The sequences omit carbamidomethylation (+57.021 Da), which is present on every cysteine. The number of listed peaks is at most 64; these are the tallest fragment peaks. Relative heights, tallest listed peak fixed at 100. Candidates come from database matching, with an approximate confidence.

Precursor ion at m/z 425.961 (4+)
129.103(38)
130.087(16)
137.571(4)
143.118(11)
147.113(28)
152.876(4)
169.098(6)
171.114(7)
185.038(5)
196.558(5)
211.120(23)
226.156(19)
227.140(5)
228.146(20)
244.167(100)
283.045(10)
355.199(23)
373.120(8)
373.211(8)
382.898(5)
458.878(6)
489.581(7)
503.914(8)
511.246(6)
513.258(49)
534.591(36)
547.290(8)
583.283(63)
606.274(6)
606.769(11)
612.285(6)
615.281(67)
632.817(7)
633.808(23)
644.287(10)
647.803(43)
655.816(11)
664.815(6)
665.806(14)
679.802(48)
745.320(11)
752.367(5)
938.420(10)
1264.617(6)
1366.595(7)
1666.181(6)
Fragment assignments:
- 147.11: y1
- 244.17: y2
- 373.21: y3
- 745.32: y6
- 458.88: y11+++
- 534.59: y13+++
- 171.11: b2
- 664.82: b11++
- 129.10: y1-H2O
- 130.09: y1-NH3
- 226.16: y2-H2O
- 227.14: y2-NH3
- 355.20: y3-H2O
- 655.82: b11-H2O++
- 143.12: a2
- 373.12: internal PCD
Best candidate: VARPM[+15.9949]QTRPCDEPK (0.99)
Calculated monoisotopic mass: 1699.8134 Da; Matched intensity: 40%; Bond coverage: 7 of 13; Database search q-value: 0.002; Protein: Flavin-containing monooxygenase (LOC115591440, A0A671V279); Species: Sparus aurata; Precursor neutral mass: 1699.815 Da; Order taken from the database: P4-R8, P9-D11

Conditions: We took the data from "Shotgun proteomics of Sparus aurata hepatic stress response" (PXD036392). Organism of origin: Sparus aurata. Sample details: material: liver; trial: net handling; time: 45 days. The protease used was trypsin. Spectra were acquired on Q Exactive.